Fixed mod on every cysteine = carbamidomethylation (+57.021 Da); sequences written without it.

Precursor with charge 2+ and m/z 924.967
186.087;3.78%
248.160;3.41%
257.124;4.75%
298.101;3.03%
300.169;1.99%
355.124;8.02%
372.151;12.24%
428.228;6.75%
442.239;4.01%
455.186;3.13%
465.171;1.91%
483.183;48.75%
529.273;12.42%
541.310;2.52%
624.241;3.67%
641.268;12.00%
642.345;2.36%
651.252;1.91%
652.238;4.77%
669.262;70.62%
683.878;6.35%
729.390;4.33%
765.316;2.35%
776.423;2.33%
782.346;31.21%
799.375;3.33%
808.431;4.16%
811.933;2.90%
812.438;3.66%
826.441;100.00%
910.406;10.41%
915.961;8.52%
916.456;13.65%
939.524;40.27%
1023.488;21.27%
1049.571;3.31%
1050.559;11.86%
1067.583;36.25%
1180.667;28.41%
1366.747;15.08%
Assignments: 248.160 [y2 +TK] | 442.239 [y4 +GH] | 529.273 [y5 +S] | 729.390 [y7 +SI] | 826.441 [y8 +P] | 939.524 [y9 +L] | 1067.583 [y10 +Q] | 1180.667 [y11 +L] | 1366.747 [y12 +W] | 683.878 [y12²⁺] | 776.423 [y14²⁺ +GQ] | 811.933 [y15²⁺ +A] | 298.101 [b3 +[Gln->pyro-Glu]-QDA] | 355.124 [b4 +G] | 483.183 [b5 +Q] | 669.262 [b6 +W] | 782.346 [b7 +L] | 910.406 [b8 +Q] | 1023.488 [b9 +L] | 808.431 [y8-H2O] | 1049.571 [y10-H2O] | 1050.559 [y10-NH3] | 465.171 [b5-H2O] | 651.252 [b6-H2O] | 652.238 [b6-NH3] | 765.316 [b7-NH3] | 455.186 [a5] | 641.268 [a6] | 915.961 [precursor-H2O²⁺] | 916.456 [precursor-NH3²⁺] | 186.087 [internal GQ] | 257.124 [internal AGQ] | 300.169 [internal WL] | 372.151 [internal DAGQ] | 428.228 [internal QWL] | 541.310 [internal WLQL] | 812.438 [y15²⁺ isotope]
Peptide call: [Gln->pyro-Glu]-QDAGQWLQLPSISGHTK
Reliability: very strong, 99%
Close rivals: none
PTMs: cyclisation to pyroglutamate on the N-terminus | Formula: C82H125N23O26 | Theoretical neutral mass: 1847.9166 Da | Matched intensity: 98% | Protein match: Elongator complex protein 2 (elp2, O94533) | Residues: 355-371 | Observed mass: 1847.919 Da | Order not shown by the fragments: Q1-D2, S11-I12, G14-H15, T16-K17

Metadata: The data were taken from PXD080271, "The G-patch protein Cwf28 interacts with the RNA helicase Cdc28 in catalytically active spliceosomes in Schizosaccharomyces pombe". The sample was prepared from Schizosaccharomyces pombe. The study asks which proteins associate with the essential fission yeast G-patch protein Cwf28, to place it within the spliceosome. Native Cwf28-containing complexes were isolated by tandem affinity purification from a TAP-tagged strain and identified by LC-MS/MS. Two biological replicates were each measured in technical duplicate, with no control pulldown. Tandem affinity purification of Cwf28-TAP complexes; DTT reduction, iodoacetamide alkylation, overnight trypsin digestion, C18 microtip cleanup; nanoLC C18 60-min gradient on Orbitrap Elite, DDA Top15 HCD; technical duplicates; MaxQuant iBAQ. Recorded for this sample: strain: h- cwf28-TAP::KanMX4; genotype: Cwf28 C-terminally TAP-tagged; material: tandem affinity purification eluate from cells; treatment: bait: Cwf28-TAP; medium: YE + 5S, 32 °C; extract: tandem affinity purification, tryptic digest. Enzymatic digestion was performed using trypsin. Mass spectrometer LTQ Orbitrap Elite, fragmentation HCD.